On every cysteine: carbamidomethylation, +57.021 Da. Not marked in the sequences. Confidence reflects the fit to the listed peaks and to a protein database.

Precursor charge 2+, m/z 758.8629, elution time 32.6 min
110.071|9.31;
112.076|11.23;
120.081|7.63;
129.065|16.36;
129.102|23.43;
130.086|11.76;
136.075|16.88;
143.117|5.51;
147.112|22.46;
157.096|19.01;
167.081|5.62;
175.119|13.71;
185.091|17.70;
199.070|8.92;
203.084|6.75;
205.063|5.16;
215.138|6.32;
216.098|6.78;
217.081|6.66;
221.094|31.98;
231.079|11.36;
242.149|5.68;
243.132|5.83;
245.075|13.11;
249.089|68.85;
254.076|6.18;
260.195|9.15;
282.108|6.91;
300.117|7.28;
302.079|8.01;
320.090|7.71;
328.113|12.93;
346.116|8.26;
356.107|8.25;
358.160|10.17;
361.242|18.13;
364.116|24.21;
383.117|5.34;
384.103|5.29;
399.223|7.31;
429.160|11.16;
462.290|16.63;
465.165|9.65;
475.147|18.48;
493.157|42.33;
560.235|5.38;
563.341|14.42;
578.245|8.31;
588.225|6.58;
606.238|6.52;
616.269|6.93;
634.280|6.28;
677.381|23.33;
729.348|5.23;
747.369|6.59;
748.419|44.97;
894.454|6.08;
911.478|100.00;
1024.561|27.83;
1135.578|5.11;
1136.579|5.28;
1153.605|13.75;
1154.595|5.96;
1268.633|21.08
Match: M[Oxidation]TDEIYANTTTIK
Match probability: 0.99
Calculated mass: 1515.7127 Da | Precursor mass error: -0.9 ppm | Share of listed intensity explained: 76% | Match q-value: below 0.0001 | Organism: Phaeodactylum tricornutum | Measured neutral mass: 1515.711 Da
Peak identities:
147.112: y1
260.195: y2
361.242: y3
462.290: y4
563.341: y5
677.381: y6
748.419: y7
911.478: y8
1024.561: y9
1153.605: y10
1268.633: y11
249.089: b2
364.116: b3
493.157: b4
606.238: b5
129.102: y1-H2O
130.086: y1-NH3
894.454: y8-NH3
1136.579: y10-NH3
185.091: b2-CH4SO
231.079: b2-H2O
300.117: b3-CH4SO
429.160: b4-CH4SO
475.147: b4-H2O
588.225: b5-H2O
221.094: a2
465.165: a4
578.245: a5
199.070: internal TD-H2O
215.138: internal TI
216.098: internal NT
217.081: internal TD
243.132: internal EI
245.075: internal DE
358.160: internal DEI
136.075: immonium Y

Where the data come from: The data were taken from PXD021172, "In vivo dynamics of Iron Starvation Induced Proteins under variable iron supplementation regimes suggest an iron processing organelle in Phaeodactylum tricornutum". Sampled organism(s): Phaeodactylum tricornutum. Recorded for this sample: material: cells. Enzyme: trypsin. The experiment used Q Exactive Plus as its mass spectrometer.